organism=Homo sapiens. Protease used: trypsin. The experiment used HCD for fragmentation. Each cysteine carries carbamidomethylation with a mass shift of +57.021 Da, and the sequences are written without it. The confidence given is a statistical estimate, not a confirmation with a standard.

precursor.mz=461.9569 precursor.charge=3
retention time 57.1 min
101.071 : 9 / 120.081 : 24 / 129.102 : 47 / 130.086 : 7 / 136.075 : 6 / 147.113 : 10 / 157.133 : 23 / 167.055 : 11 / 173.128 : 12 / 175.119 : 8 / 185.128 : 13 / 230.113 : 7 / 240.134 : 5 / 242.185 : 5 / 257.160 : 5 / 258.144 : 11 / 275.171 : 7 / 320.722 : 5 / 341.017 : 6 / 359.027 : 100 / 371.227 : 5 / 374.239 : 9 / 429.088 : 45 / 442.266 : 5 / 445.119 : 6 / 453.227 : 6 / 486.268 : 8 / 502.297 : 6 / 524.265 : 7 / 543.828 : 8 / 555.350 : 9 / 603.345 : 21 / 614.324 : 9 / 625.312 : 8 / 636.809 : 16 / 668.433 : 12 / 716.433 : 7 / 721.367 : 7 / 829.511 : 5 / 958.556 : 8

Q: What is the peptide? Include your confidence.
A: IAIKEILTQVQK
Estimated confidence: high

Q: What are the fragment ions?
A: 101.071: imm(Q); 129.102: y(1)-H2O; 130.086: y(1)-NH3; 147.113: y(1); 157.133: a(2); 185.128: b(2); 257.160: y(2)-H2O; 258.144: y(2)-NH3; 275.171: y(2); 371.227: internal-IKE; 374.239: y(3); 442.266: internal-AIKE; 502.297: y(4); 543.828: y(9) 2+; 555.350: b(5); 603.345: y(5); 668.433: b(6); 716.433: y(6); 829.511: y(7); 958.556: y(8)